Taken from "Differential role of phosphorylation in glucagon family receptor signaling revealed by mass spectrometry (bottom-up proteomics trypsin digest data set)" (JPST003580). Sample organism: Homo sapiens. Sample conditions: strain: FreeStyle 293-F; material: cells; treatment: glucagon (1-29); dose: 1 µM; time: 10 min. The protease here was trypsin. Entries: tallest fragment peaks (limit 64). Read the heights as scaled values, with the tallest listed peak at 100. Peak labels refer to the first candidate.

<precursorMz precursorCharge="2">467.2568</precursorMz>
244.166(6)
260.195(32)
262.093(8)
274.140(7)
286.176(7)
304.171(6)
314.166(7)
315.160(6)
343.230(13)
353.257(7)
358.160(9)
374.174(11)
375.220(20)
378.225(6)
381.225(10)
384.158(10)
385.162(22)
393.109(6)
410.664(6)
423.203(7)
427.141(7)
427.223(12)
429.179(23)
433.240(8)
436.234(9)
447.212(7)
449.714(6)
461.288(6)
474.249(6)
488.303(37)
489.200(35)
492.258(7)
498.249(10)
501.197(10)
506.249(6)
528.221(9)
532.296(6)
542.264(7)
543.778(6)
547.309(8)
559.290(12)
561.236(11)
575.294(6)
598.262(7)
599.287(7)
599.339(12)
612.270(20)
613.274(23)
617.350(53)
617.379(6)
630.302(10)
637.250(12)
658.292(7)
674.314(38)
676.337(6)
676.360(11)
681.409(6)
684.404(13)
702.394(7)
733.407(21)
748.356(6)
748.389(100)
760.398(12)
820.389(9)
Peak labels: 260.195 = y2; 358.160 = int EID; 374.174 = int MEI; 375.220 = y3; 429.179 = b3-NH3; 488.303 = y4; 489.200 = int MEID; 542.264 = b4-NH3; 559.290 = b4; 599.339 = y5-H2O; 617.350 = y5; 674.314 = b5; 748.389 = y6
ID: (+57.02)-KMEIDLK
Confidence: 0.90
Mods: carbamidomethylation on the N-terminus
Chemical formula: C40H72N10O13S
Precursor error: -1.1 ppm
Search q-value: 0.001
From protein: Myosin-10 (MYH10, P35580)
Protein positions: 1621-1627
Protein's organism: Homo sapiens
Precursor neutral mass: 932.499 Da